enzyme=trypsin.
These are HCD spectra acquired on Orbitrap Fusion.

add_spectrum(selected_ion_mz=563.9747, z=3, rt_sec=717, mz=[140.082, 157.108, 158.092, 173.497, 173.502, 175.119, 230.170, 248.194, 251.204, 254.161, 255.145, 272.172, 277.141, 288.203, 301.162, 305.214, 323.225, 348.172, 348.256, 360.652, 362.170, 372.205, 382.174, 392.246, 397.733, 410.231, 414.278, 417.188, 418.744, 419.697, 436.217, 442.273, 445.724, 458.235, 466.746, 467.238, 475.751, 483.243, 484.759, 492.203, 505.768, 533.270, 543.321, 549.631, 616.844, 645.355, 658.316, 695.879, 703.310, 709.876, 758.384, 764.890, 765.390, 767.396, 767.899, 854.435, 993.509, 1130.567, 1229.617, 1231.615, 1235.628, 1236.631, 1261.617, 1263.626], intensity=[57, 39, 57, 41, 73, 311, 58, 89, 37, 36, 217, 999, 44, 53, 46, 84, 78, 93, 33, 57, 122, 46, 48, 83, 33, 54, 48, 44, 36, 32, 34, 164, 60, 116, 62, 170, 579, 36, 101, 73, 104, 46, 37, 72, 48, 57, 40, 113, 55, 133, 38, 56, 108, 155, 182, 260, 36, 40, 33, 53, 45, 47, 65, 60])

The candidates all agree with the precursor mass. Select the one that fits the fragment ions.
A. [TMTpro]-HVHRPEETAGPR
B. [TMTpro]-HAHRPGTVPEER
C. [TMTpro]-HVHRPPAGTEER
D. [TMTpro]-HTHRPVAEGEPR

Pick D, [TMTpro]-HTHRPVAEGEPR.

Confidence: 0.99
Peak identities: y1-H2O at 157.108 | y1-NH3 at 158.092 | y1 at 175.119 | y2-H2O at 254.161 | y2-NH3 at 255.145 | y2 at 272.172 | cleaved tag at 305.214 | b4-NH3++ at 410.231 | a1 at 414.278 | b4++ at 418.744 | b1 at 442.273 | y4 at 458.235 | y9++ at 505.768 | b2 at 543.321 | b8++ at 616.844 | b9++ at 645.355 | y6 at 658.316 | b10++ at 709.876 | y8 at 854.435 | y9-NH3 at 993.509 | y10-NH3 at 1130.567 | y11-NH3 at 1231.615